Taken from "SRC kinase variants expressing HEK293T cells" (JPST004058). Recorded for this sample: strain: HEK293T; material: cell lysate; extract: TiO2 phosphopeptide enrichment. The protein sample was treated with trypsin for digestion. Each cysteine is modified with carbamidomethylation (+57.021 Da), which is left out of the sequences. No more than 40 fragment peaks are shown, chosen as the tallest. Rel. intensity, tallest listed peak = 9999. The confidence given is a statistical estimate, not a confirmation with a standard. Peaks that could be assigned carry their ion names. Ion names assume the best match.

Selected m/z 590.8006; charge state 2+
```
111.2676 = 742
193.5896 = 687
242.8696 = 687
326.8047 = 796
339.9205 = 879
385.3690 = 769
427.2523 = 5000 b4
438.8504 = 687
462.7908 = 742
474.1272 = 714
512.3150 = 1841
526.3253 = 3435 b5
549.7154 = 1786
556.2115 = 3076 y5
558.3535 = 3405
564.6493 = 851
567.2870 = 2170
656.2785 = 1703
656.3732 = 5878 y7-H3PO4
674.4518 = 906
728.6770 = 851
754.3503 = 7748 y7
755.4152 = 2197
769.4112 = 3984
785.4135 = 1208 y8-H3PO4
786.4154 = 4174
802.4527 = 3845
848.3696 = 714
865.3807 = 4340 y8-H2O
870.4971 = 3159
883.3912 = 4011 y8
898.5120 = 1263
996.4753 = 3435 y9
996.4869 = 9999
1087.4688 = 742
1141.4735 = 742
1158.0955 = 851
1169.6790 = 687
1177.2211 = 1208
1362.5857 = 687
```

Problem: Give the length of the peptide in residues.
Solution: Number of residues: 11.

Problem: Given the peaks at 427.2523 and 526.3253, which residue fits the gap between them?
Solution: The separation is 99.0730, consistent with valine (V) at residue mass 99.0684.

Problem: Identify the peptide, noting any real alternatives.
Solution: {"ALLEVVQS(ph)GGK": 0.99}

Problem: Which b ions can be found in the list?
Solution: b4 and b5.

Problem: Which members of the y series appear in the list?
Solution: y5, y7, y8 and y9.

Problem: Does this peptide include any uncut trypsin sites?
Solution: None were missed.